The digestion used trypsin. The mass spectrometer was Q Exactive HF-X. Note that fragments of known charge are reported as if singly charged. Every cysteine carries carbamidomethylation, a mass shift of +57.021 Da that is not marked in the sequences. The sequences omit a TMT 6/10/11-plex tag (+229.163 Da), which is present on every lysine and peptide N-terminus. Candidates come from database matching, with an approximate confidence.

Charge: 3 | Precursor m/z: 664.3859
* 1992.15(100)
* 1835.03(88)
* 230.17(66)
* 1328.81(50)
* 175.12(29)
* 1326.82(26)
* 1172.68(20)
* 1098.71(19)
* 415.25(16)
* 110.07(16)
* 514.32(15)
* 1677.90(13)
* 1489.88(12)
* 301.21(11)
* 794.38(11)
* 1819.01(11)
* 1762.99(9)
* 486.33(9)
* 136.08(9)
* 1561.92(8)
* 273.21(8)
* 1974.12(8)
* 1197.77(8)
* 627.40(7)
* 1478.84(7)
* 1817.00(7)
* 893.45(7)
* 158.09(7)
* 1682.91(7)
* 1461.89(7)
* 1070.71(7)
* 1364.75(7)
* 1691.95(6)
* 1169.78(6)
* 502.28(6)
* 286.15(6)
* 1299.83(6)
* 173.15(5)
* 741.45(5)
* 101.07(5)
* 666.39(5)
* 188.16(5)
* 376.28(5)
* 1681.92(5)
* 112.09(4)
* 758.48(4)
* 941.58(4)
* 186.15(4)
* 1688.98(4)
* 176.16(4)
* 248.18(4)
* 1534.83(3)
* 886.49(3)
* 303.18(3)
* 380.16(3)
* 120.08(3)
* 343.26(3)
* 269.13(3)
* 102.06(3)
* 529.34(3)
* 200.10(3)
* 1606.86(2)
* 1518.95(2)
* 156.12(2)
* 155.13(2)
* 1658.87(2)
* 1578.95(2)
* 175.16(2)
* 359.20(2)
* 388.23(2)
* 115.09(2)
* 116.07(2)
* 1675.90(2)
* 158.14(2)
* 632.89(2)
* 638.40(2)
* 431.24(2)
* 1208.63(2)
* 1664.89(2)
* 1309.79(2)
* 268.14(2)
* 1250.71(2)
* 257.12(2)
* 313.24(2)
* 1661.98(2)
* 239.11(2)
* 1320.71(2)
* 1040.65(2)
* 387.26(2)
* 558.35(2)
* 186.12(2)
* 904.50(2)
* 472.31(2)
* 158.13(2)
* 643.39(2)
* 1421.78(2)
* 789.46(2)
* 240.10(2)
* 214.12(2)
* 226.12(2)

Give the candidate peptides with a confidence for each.
ANVLNKVEYAQQR [confident]

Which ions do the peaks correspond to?
immonium Q: 101.07
immonium E: 102.06
immonium R-NH3: 112.09
immonium Y: 136.08
y1-NH3: 158.09
y1: 175.12
cleaved tag: 230.17
a1: 273.21
y2-NH3: 286.15
b1: 301.21
y2: 303.18
a2: 387.26
b2: 415.25
y3: 431.24
a3: 486.33
y4: 502.28
b3: 514.32
b4: 627.40
b5: 741.45
y6: 794.38
y7: 893.45
a6: 1070.71
b6: 1098.71
a7: 1169.78
b7: 1197.77
y8: 1250.71
b8-NH3: 1309.79
b8: 1326.82
y9: 1364.75
a9: 1461.89
b9: 1489.88
b11: 1688.98

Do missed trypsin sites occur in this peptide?
Missed after K6; count 1.

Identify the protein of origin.
Transmembrane protein 9B (TMEM9B, Q9NQ34), residues 166 to 178.

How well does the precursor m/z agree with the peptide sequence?
By calculation the m/z is 664.3861, which means an error of -0.3 ppm.